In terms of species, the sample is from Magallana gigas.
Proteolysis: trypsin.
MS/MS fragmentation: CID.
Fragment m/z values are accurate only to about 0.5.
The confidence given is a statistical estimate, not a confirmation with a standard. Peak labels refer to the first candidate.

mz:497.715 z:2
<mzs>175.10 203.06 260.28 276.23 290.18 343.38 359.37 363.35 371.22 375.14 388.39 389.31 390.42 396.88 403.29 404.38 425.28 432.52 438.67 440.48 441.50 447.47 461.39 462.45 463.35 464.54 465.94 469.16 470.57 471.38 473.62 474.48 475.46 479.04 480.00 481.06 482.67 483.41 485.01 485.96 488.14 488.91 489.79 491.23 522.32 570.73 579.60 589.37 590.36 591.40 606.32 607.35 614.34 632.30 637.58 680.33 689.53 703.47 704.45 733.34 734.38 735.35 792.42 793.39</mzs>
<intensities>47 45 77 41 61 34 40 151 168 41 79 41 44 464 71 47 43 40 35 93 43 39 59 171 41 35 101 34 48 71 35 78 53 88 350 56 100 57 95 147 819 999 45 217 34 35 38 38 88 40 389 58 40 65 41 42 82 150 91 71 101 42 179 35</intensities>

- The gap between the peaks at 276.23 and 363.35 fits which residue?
  For a gap of 87.12, the match is serine (S), with residue mass 87.03.

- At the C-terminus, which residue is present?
  Arginine (R).

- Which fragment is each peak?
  {"203.06": "b2", "276.23": "y2", "363.35": "y3", "371.22": "b3-H2O", "396.88": "y6^2+", "440.48": "y7^2+", "488.91": "parent-H2O^2+", "491.23": "y4", "589.37": "y5-NH3", "606.32": "y5", "607.35": "y5 13C", "614.34": "b5-H2O", "632.30": "b5", "792.42": "y6", "793.39": "y6 13C"}

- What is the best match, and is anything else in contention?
    DSWDQSTR (high, 99%)

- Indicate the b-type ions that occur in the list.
  b2 and b5.

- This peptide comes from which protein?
  C2 domain-containing protein (A0A8W8L2T0), residues 72 to 79 (not unique: other genes encoding it, 3).

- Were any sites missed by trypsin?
  It has none.

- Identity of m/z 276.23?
  It is y2 at m/z 276.23: the last 2 residues (TR), charge 1+.